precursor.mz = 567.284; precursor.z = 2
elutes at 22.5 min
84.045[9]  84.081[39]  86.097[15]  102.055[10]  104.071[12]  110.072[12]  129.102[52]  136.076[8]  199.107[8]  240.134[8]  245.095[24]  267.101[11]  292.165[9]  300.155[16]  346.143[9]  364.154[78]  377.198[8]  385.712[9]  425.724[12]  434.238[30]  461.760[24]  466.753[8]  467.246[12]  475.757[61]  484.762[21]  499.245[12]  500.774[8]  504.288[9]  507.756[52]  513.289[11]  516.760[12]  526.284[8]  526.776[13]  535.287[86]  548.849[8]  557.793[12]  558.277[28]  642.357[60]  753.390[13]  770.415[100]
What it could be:
#1 KERLDQPM[Oxidation]T [near certain]
Modifications: oxidation on M8; Chemical formula: C46H80N14O17S; Calculated monoisotopic mass: 1132.5547 Da; Bond coverage: 4 of 8; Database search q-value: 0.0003; Protein: Ubiquitin-like modifier-activating enzyme 1 (UBA1, P22314); Position in protein: 1008-1016; Taxon: Homo sapiens; Precursor neutral mass: 1132.553 Da
Peaks accounted for:
267.10	y2
364.15	y3
642.36	b5
770.42	b6
385.71	b6²⁺
434.24	b7²⁺
507.76	b8²⁺
102.06	y1-H2O
300.16	y3-CH4SO
346.14	y3-H2O
240.13	b2-H2O
753.39	b6-NH3
377.20	b6-NH3²⁺
425.72	b7-NH3²⁺
499.25	b8-NH3²⁺
535.29	parent-CH4SO²⁺
558.28	parent-H2O²⁺
245.10	int. PM[Oxidation]
84.05	immonium E-H2O
84.08	immonium K-NH3
86.10	immonium L/I

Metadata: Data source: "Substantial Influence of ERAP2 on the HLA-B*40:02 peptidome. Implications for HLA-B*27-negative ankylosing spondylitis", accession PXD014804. This one is from Homo sapiens. Sample details: strain: HMy2.C1R transfected with HLA-B*40:02; material: B lymphoblastoid cells; extract: HLA class I-bound peptides (W6/32 immunoaffinity, acid elution). These are peptides measured without any protease digest. Acquisition: HCD on Q Exactive.